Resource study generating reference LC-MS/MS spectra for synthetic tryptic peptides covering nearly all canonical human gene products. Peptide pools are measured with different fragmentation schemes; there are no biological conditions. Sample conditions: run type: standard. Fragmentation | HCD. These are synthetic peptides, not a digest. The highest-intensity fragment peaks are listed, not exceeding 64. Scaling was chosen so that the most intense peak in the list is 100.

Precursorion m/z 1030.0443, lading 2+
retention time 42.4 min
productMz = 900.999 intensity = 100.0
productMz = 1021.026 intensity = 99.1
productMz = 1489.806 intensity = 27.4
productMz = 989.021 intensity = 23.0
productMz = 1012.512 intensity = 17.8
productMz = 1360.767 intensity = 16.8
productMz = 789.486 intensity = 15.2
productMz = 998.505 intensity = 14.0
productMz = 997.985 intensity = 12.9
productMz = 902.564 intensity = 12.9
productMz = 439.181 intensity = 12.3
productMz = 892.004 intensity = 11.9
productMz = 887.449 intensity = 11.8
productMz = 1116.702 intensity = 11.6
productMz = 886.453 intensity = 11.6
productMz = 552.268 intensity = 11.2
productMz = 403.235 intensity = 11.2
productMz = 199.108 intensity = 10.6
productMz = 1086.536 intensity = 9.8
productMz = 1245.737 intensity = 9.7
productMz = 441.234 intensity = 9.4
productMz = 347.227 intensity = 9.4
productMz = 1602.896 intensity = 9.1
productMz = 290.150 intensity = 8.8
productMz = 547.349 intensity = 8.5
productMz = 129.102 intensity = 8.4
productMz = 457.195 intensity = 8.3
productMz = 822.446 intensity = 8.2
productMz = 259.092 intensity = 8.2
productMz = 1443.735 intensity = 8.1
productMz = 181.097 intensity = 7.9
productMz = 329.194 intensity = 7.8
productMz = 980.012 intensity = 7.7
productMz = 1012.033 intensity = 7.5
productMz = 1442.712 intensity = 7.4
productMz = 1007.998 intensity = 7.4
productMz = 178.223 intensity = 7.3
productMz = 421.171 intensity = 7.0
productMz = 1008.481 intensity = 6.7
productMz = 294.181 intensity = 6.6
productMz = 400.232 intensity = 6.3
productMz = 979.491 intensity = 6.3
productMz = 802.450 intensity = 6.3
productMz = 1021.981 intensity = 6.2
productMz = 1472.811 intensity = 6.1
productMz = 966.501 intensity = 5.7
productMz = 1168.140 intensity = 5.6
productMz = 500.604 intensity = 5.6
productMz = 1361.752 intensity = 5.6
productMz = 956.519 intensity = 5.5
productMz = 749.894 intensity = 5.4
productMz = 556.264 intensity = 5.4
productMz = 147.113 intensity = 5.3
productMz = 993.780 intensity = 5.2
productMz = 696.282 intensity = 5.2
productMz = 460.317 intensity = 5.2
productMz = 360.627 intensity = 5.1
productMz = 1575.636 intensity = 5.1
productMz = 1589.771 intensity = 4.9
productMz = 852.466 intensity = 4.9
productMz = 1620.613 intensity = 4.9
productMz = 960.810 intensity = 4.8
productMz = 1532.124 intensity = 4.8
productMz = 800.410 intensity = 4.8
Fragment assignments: [(129.10, "y1-H2O"), (147.11, "y1"), (181.10, "internal-PT-H2O"), (199.11, "internal-PT"), (259.09, "b2"), (347.23, "y3"), (439.18, "b4-H2O"), (441.23, "internal-EPTI"), (457.20, "b4"), (460.32, "y4"), (547.35, "y5"), (552.27, "b5-H2O"), (556.26, "internal-PTIED"), (789.49, "y7"), (852.47, "y15++"), (892.00, "y16-H2O++"), (901.00, "y16++"), (902.56, "y8"), (956.52, "y17-H2O++"), (1021.03, "precursor-H2O++"), (1116.70, "y10"), (1245.74, "y11"), (1360.77, "y12"), (1489.81, "y13"), (1602.90, "y14")]
Candidate: EEPTIEDETLINKSLSLK
ID confidence: 0.99
Alternatives: none close
Mods: none
Monoisotopic mass: 2058.0732 Da
Mass error: +0.4 ppm
Share of listed intensity explained: 59%
Bond coverage: 13 of 17
Residues the ladder does not order: T9-L10, N12-K13, S16-L17